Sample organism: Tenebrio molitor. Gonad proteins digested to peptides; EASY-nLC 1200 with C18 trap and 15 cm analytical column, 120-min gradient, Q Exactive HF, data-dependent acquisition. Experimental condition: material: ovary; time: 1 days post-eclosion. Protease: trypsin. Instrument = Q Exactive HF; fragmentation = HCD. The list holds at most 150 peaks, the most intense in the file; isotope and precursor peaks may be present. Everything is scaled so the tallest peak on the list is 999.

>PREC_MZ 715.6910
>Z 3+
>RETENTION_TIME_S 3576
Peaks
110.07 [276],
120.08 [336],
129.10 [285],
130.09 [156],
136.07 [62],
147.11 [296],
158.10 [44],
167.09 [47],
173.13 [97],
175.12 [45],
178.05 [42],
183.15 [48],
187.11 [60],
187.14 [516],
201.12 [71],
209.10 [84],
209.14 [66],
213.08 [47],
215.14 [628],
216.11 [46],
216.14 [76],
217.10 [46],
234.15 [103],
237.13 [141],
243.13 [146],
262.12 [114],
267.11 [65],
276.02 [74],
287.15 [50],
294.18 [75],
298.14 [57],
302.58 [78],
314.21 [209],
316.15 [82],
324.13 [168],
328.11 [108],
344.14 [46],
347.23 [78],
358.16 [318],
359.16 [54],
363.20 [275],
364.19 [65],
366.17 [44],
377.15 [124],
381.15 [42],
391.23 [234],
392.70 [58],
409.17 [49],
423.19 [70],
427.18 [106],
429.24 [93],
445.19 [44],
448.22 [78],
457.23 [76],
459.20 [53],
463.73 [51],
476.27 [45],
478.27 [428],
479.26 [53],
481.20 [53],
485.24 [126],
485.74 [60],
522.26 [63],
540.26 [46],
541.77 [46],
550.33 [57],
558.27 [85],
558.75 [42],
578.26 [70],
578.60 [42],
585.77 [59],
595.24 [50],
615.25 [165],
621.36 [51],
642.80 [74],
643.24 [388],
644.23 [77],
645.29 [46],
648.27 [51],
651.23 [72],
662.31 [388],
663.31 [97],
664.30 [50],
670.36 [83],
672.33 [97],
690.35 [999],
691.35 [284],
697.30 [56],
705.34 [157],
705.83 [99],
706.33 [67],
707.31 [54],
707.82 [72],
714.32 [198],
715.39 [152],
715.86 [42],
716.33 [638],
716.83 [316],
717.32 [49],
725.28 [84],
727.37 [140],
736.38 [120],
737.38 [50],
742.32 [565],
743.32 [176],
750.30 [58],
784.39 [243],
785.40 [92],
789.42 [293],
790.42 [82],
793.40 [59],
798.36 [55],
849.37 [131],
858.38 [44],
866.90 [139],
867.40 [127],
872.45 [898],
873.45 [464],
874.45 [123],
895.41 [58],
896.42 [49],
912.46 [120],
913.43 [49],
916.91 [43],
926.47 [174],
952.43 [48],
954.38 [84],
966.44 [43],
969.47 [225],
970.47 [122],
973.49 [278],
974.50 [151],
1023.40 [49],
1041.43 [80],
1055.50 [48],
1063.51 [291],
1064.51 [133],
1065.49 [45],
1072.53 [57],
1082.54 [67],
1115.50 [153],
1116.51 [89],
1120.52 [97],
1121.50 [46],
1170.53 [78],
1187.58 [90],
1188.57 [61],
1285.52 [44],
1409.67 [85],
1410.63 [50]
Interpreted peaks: 215.14 = b2 | 187.14 = a2 | 147.11 = y1 | 1063.51 = b10 | 129.10 = y1-H2O | 110.07 = imm(H) | 784.39 = y7 | 969.47 = y9 | 314.21 = b3 | 324.13 = int(HAD) | 705.34 = y13^2 | 130.09 = y1-NH3 | 727.37 = y6 | 866.90 = y16^2 | 1064.51 = b10 M+1 | 867.40 = y16^2 M+1 | 485.24 = y9^2 | 970.47 = y9 M+1 | 912.46 = y8 | 328.11 = int(DPD) | 234.15 = y2 | 705.83 = y13^2 M+1 | 672.33 = b13-H2O^2 | 785.40 = y7 M+1 | 1409.67 = y13 | 670.36 = y5 | 448.22 = y8-NH3^2 | 347.23 = y3 | 216.14 = y2-H2O | 706.33 = y13^2 M+2 | 364.19 = y6^2 | 392.70 = y7^2 | 476.27 = y4 | 858.38 = y16-NH3^2 | 381.15 = int(GH[Carbamidomethyl]E)
Top candidate: TLVVHADPDDLGQGGH[Carbamidomethyl]ELSK
How sure: 0.50
Not ruled out: TLVVHADPDDLGQGGHE[Carbamidomethyl]LSK [0.25]